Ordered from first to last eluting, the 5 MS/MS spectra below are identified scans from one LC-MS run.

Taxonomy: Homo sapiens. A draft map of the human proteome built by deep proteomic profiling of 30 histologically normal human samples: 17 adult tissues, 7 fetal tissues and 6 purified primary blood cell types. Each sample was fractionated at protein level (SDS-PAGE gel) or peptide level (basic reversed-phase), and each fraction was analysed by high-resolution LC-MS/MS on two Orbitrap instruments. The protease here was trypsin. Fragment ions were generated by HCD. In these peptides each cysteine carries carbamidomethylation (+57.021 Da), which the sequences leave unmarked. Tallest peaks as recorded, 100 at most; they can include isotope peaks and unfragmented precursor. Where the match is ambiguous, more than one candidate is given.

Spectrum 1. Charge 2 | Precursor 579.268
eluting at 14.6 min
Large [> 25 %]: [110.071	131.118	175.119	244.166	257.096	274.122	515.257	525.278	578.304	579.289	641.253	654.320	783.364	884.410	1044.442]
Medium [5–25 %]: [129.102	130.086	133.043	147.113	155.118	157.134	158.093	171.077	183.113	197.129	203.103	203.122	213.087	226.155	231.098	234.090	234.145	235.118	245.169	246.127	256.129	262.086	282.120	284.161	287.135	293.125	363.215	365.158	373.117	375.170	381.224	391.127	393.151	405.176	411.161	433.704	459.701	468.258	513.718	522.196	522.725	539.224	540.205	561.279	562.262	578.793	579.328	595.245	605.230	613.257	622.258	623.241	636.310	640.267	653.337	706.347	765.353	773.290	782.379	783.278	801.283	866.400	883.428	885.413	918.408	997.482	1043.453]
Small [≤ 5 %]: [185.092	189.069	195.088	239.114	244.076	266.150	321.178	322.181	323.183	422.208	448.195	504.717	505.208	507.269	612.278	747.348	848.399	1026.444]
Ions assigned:
110.071 → imm(H)
129.102 → y1-H2O
130.086 → y1-NH3
133.043 → imm(C(cam))
147.113 → y1
203.103 → int TE-CO
213.087 → int TE-H2O
226.155 → y2-H2O
231.098 → int TE
234.090 → int CT-CO
235.118 → int HP
244.076 → int CT-H2O
244.166 → y2
245.169 → y2 iso1
246.127 → a2
262.086 → int CT
274.122 → b2
282.120 → int GSH
363.215 → y3-H2O
373.117 → int CTE-H2O
375.170 → b3
381.224 → y3
391.127 → int CTE
411.161 → int Q(deam)GSH
433.704 → y8-H2O++
468.258 → y4
507.269 → y5-H2O
513.718 → y9-H2O++
522.725 → y9++
525.278 → y5
636.310 → y6-H2O
654.320 → y6
765.353 → y7-H2O
783.364 → y7
866.400 → y8-H2O
884.410 → y8
885.413 → y8 iso1
1044.442 → y9
Rank 1: LCTEQ(deam)GSHPK
ID confidence: 0.99
Mods: deamidation on Q5
Neutral mass: 1156.521 Da

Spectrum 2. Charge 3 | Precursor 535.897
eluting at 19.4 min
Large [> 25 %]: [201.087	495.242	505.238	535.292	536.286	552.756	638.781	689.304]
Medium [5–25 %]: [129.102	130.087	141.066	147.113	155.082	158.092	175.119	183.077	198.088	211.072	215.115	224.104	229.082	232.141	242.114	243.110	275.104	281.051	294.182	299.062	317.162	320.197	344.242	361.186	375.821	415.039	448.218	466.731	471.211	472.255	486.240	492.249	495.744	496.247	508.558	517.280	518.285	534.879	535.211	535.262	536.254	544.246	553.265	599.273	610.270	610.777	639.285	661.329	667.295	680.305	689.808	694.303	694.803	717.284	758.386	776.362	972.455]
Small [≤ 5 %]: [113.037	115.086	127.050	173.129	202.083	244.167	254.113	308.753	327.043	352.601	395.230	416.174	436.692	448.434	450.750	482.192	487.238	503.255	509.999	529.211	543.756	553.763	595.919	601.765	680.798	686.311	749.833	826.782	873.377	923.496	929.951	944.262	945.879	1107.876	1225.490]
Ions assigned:
158.092 → y1-NH3
175.119 → y1
201.087 → a2
211.072 → b2-H2O
215.115 → y2-NH3
229.082 → b2
232.141 → y2
361.186 → y3
448.218 → y4
466.731 → y9++
486.240 → y10-H2O++
495.242 → y10++
495.744 → y10++ iso1
496.247 → y10++ iso2
505.238 → y5
543.756 → y11-H2O++
544.246 → y11-NH3++
552.756 → y11++
610.270 → y12++
610.777 → y12++ iso1
638.781 → y13++
639.285 → y13++ iso1
661.329 → y7
680.305 → y14-H2O++
689.304 → y14++
689.808 → y14++ iso1
776.362 → y8
972.455 → y10-NH3
Rank 1: (ac)-GETGDDGRDGVGSEGR
ID confidence: 0.99
Mods: acetylation on the N-terminus
Neutral mass: 1604.669 Da

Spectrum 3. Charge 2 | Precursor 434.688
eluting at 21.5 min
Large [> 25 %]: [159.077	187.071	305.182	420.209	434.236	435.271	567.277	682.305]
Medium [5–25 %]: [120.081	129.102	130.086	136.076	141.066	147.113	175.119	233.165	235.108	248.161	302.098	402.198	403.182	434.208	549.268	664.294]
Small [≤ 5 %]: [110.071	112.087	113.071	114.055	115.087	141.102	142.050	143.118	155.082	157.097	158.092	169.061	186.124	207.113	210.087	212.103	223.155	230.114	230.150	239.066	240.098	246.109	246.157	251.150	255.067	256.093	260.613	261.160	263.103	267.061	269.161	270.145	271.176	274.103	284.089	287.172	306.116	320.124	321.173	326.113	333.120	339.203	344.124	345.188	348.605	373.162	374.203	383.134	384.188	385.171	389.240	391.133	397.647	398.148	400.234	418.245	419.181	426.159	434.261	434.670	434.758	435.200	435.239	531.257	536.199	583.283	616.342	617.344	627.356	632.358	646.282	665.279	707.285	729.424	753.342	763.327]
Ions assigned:
120.081 → imm(F)
129.102 → y1-H2O
130.086 → y1-NH3
147.113 → y1
159.077 → a2
169.061 → b2-H2O
187.071 → b2
230.150 → y2-H2O
235.108 → int DF-CO
248.161 → y2
263.103 → int DF
274.103 → a3
284.089 → b3-H2O
287.172 → y3-H2O
302.098 → b3
305.182 → y3
320.124 → int FN(deam)G
402.198 → y4-H2O
403.182 → y4-NH3
420.209 → y4
549.268 → y5-H2O
567.277 → y5
664.294 → y6-H2O
665.279 → y6-NH3
682.305 → y6
753.342 → y7
Rank 1: DADFN(deam)GTK
ID confidence: 0.99
Mods: deamidation on N5
Neutral mass: 867.361 Da

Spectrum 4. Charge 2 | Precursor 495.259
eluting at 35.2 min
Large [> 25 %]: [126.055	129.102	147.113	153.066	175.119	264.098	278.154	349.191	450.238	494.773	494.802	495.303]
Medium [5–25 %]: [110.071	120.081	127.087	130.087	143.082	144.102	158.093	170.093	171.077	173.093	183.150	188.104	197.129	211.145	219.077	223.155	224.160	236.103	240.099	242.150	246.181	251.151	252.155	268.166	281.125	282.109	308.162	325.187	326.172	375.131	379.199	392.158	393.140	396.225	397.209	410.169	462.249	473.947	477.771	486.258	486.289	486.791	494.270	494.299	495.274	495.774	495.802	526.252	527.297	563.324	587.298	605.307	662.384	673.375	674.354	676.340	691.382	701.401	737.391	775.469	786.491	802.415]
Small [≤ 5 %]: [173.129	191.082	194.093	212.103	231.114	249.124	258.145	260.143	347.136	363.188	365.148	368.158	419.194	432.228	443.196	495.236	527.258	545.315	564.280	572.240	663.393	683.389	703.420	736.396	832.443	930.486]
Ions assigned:
129.102 → y1-H2O
130.087 → y1-NH3
143.082 → a1
147.113 → y1
171.077 → b1
260.143 → y2-H2O
278.154 → y2
281.125 → b2-H2O
282.109 → b2-NH3
349.191 → y3
410.169 → b3-NH3
432.228 → y4-H2O
450.238 → y4
486.258 → precursor-H2O++
545.315 → y5-H2O
563.324 → y5
673.375 → y6-H2O
674.354 → y6-NH3
691.382 → y6
802.415 → y7-NH3
Rank 1: (ac)-QQQLTAMK
ID confidence: 0.99
Mods: acetylation on the N-terminus
Neutral mass: 988.503 Da

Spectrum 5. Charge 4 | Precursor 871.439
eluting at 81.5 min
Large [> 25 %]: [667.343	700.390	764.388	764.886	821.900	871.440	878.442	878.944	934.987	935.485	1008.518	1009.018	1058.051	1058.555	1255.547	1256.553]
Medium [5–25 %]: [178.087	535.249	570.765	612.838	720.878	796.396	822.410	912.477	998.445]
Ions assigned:
178.087 → a1
612.838 → y11++
667.343 → b6
700.390 → y6
720.878 → y13++
764.388 → y14++
764.886 → y14++ iso1
796.396 → b7
821.900 → y15++
871.440 → precursor++++
878.442 → y16++
878.944 → y16++ iso1
912.477 → y8
934.987 → y17++
935.485 → y17++ iso1
998.445 → b9
1008.518 → y18++
1009.018 → y18++ iso1
1058.051 → y19++
1058.555 → y19++ iso1
1255.547 → b12
1256.553 → b12 iso1
Rank 1: (ac)-YPPPAVESDAADIVFLIDSSEGVRPDGFAHIR
ID confidence: 0.90
Mods: acetylation on the N-terminus
Neutral mass: 3481.727 Da